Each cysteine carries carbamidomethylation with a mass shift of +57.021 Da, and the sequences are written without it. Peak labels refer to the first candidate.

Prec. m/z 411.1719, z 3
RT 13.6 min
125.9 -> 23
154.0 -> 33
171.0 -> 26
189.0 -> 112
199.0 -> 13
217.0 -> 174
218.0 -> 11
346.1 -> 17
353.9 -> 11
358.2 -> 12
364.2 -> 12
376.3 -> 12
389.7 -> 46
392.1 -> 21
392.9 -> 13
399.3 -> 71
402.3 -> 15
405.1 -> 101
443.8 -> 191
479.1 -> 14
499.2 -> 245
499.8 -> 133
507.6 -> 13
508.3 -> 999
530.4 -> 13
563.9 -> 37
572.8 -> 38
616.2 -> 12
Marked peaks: 154.0 -> y2++, 189.0 -> a2, 217.0 -> b2, 405.1 -> prec-H2O+++, 443.8 -> y8++, 499.2 -> b5-H2O or y9-H2O++, 508.3 -> y9++, 563.9 -> y10-H2O++, 572.8 -> y10++
Putative peptide: SEEGNVHDGCK (almost certain)
PTMs: only the fixed ones
Chemical formula: C47H74N16O21S
Mass error: +0.3 ppm
Explained intensity: 80%
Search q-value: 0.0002
Precursor neutral mass: 1230.494 Da
Stretches of unproven order: G4-G9, C10-K11

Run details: Conditions of this sample: run type: standard; material: synthetic tryptic peptide pool. Run on Orbitrap Fusion ETD, fragmented with CID. The fragment scans are low resolution (about ±0.5 m/z). These are synthetic peptides, not a digest.